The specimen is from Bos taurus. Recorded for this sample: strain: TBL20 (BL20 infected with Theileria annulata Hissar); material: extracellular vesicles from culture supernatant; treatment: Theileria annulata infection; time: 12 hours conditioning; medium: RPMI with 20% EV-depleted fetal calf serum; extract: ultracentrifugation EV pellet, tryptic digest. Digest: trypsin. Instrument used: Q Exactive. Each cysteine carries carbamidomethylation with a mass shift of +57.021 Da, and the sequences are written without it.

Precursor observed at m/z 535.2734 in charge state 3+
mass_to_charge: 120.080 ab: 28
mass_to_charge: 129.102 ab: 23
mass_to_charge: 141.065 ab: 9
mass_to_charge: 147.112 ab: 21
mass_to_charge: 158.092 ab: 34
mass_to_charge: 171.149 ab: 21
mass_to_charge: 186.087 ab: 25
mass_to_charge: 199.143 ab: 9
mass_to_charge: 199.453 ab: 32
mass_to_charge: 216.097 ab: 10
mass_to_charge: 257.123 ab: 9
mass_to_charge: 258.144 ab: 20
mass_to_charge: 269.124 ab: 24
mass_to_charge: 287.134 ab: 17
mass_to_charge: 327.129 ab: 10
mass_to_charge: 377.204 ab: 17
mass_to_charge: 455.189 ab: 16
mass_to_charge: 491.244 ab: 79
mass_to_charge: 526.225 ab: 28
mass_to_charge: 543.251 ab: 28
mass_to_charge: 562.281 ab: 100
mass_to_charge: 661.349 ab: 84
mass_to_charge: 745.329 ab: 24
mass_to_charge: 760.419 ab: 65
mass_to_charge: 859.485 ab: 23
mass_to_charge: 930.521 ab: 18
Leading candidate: NAASGAAMAVVVAGGTEK
Assignment confidence: secure
Molecular formula: C66H114N20O24S; Calculated mass: 1602.8036 Da; Matched intensity: 88%; Species: Bos taurus; Observed mass: 1602.798 Da; Cleavage: one end was not made by the enzyme; Residues the ladder does not order: N1-A2, S4-A7, T16-E17
Peak identities:
ion	m/z
y1-18	129.102
y1	147.112
a2	158.092
internal-VV-28	171.149
b2	186.087
internal-VV	199.143
internal-ASG	216.097
b3	257.123
y2-18	258.144
internal-AASG	287.134
b4-17	327.129
y3	377.204
b6-17	455.189
y5	491.244
b7-17	526.225
b7	543.251
y6	562.281
y7	661.349
b9	745.329
y8	760.419
y9	859.485
y10	930.521